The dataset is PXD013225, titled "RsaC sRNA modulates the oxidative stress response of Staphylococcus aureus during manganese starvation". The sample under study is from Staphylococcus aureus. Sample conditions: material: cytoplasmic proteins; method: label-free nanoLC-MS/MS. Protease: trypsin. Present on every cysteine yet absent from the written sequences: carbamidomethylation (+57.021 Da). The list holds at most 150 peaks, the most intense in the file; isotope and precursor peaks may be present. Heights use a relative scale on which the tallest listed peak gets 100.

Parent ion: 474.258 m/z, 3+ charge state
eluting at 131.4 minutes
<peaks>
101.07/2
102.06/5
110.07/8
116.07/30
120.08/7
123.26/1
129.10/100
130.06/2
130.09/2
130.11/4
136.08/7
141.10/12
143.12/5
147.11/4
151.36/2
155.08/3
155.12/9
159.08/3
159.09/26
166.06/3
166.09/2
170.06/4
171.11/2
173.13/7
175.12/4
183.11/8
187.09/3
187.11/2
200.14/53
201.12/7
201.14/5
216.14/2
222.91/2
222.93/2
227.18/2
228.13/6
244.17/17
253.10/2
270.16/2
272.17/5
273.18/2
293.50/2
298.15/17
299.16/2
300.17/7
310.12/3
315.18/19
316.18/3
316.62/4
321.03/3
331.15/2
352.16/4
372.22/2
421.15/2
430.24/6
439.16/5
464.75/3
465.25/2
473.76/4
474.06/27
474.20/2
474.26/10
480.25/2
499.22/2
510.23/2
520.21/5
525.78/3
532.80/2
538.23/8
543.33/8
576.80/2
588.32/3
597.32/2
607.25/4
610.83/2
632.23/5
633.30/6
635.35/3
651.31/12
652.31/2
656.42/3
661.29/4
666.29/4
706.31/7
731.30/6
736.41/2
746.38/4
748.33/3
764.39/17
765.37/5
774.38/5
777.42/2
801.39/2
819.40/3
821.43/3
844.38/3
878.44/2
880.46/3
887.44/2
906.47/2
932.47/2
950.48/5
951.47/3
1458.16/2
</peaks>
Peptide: NIEGHDVLLWKP
Estimated confidence: very strong, 99%
Other possibilities: -
Intensity explained: 31%
Bond coverage: 8 of 11
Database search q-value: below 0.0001
Protein: Uncharacterized N-acetyltransferase SAV1176 (SAV1176, Q931T2)
Taxon: Staphylococcus aureus
Precursor neutral mass: 1419.752 Da
Peak identities: y1 (116.07) | y2 (244.17) | y3 (430.24) | y4 (543.33) | y4++ (272.17) | y5 (656.42) | y9++ (532.80) | y10++ (597.32) | b2 (228.13) | b6 (666.29) | b8 (878.44) | y10-H2O++ (588.32) | b7-NH3 (748.33) | a2 (200.14) | prec+++ (474.26) | int(GHD) (310.12) | int(EGHD) (439.16) | int(HDVL) (465.25) | immonium E (102.06) | immonium H (110.07) | immonium W (159.09) | a2 M+1 (201.14)